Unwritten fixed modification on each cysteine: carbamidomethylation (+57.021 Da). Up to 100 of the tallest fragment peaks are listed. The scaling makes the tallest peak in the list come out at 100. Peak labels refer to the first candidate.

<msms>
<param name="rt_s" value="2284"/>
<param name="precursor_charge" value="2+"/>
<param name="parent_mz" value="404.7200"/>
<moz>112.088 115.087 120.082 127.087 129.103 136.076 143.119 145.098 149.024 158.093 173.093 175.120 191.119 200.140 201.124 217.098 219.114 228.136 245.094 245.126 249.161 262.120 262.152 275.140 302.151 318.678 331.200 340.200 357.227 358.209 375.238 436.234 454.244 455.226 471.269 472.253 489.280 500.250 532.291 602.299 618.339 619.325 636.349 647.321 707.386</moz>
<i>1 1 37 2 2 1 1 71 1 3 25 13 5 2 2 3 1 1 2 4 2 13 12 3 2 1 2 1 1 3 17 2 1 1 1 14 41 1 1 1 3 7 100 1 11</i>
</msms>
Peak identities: imm R-NH3 (112.088) | imm F (120.082) | a2 (145.098) | y1-NH3 (158.093) | b2 (173.093) | y1 (175.120) | internal AF-CO (191.119) | internal NL-CO (200.140) | internal LS (201.124) | internal AF (219.114) | internal NL (228.136) | y2-NH3 (245.126) | internal FN (262.120) | y2 (262.152) | b3-H2O (302.151) | y5²⁺ (318.678) | y3-H2O (357.227) | y3-NH3 (358.209) | y3 (375.238) | y4-H2O (471.269) | y4-NH3 (472.253) | y4 (489.280) | y5-H2O (618.339) | y5-NH3 (619.325) | y5 (636.349) | y6 (707.386)
Assignment: TAFNLSR - 99%
Modified residues: none
Elemental formula: C35H57N11O11
Monoisotopic mass: 807.4239 Da
Error: +1.9 ppm
Intensity explained: 93%
Species: Homo sapiens
Residues whose order the peaks leave open: none

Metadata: Species of origin: Homo sapiens. The experiment used HCD for fragmentation.